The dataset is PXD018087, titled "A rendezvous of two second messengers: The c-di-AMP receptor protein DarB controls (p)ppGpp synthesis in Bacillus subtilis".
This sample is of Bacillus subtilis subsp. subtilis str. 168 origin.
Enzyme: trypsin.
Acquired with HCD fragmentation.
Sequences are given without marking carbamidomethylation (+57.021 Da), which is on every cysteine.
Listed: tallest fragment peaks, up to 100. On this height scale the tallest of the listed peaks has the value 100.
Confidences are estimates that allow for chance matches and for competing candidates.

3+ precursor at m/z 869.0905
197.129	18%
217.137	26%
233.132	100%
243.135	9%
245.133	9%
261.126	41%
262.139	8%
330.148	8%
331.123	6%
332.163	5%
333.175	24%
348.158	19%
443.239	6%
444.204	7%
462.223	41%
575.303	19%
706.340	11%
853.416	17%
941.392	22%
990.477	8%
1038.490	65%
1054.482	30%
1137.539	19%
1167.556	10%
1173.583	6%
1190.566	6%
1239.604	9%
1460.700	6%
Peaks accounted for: 262.14 [y2 +DK]; 333.18 [y3 +A]; 462.22 [y4 +E]; 575.30 [y5 +I]; 706.34 [y6 +M]; 853.42 [y7 +F]; 1038.49 [y9 +GQ]; 261.13 [b2 +M(ox)I]; 348.16 [b3 +S]; 941.39 [b8]; 1054.48 [b9 +L]; 1167.56 [b10 +L]; 444.20 [y4-H2O]; 197.13 [b2-CH4SO]; 330.15 [b3-H2O]; 990.48 [b9-CH4SO]; 233.13 [a2]; 217.14 [internal MI-CO]; 243.14 [internal LE]; 245.13 [internal MI]
Suggested sequence: M(ox)ISLQSDQLLEATVGQFMIEADK + a sodium ion in place of a proton (+21.982 Da) (site open)
Assignment confidence: 0.90
Lower-ranked matches: none found
Protein: Cyclic di-AMP receptor B (darB, O31698); Protein positions: 1-23; Measured neutral mass: 2604.250 Da